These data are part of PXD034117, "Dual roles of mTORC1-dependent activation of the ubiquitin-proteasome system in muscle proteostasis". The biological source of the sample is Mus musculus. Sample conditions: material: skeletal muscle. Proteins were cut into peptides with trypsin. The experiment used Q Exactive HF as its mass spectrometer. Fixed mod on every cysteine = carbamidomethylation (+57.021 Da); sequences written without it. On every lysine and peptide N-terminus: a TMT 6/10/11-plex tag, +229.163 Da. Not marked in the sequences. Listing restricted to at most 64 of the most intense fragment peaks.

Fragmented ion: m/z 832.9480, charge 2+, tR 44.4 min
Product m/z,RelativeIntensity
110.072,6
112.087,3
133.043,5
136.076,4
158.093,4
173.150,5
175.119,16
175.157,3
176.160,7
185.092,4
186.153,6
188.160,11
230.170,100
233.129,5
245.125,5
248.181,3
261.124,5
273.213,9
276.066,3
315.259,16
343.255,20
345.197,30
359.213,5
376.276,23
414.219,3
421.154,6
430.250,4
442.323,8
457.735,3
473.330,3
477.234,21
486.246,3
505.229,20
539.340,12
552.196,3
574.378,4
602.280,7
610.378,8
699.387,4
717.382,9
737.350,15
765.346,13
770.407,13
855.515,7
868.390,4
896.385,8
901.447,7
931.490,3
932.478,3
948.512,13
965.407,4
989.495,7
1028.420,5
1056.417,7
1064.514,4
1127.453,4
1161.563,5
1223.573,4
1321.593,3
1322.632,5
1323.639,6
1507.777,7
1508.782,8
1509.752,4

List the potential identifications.
IVCDNTGITTVSR
Conf.: firm, 99%

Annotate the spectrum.
| m/z | ion |
|---|---|
| 112.09 | immonium R-NH3 |
| 133.04 | immonium C(cam) |
| 158.09 | y1-NH3 |
| 175.12 | y1 |
| 230.17 | intact tag |
| 245.13 | y2-NH3 |
| 315.26 | a1 |
| 343.26 | b1 |
| 442.32 | b2 |
| 717.38 | b4 |
| 931.49 | y9-NH3 |
| 932.48 | b6 |
| 948.51 | y9 |
| 989.50 | b7 |
| 1223.57 | y11 |
| 1322.63 | y12 |
| 1323.64 | y12 isotope |
Looks chimeric with: DCPYMCAYK [z=2] - y1 376.28, b2 505.23, y2 539.34, b3 602.28, y3 610.38, b4 765.35, y4 770.41, b5 896.39, y5 901.45, b6 1056.42, y6 1064.51, b7 1127.45, y7 1161.56, y8 1321.59